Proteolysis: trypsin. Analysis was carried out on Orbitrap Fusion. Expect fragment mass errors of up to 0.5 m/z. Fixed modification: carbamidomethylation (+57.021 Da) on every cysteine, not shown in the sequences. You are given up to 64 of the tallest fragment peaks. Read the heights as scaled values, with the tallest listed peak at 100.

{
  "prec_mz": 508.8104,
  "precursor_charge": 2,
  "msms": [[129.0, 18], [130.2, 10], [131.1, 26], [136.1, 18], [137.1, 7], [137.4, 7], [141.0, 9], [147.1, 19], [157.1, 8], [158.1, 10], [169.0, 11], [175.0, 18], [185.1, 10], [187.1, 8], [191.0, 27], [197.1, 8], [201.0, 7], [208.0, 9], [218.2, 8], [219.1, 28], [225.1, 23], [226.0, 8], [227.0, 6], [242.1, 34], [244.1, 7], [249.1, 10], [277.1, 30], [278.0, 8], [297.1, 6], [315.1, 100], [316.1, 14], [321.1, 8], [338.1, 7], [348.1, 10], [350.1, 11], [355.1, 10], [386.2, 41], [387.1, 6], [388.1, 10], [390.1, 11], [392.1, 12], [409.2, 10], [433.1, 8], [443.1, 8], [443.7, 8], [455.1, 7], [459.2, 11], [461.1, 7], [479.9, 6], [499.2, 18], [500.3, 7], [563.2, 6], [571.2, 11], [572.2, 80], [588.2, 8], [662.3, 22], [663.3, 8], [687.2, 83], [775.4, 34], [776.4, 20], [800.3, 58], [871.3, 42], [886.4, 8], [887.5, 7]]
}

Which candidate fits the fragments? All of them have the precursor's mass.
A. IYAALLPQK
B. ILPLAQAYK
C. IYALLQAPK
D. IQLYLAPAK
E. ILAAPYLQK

Choice D, IQLYLAPAK. The number of matched b and y ions is 3 for A, 2 for B, 7 for C, 10 for D and 3 for E.

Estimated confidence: 99%
Assignments:
129.0: y1-H2O
136.1: imm(Y)
147.1: y1
201.0: y2-NH3
218.2: y2
225.1: b2-NH3
242.1: b2
297.1: y3-H2O
315.1: y3
338.1: b3-NH3
355.1: b3
386.2: y4
387.1: y4 M+1
388.1: y7²⁺
499.2: y5
662.3: y6
663.3: y6 M+1
775.4: y7
776.4: y7 M+1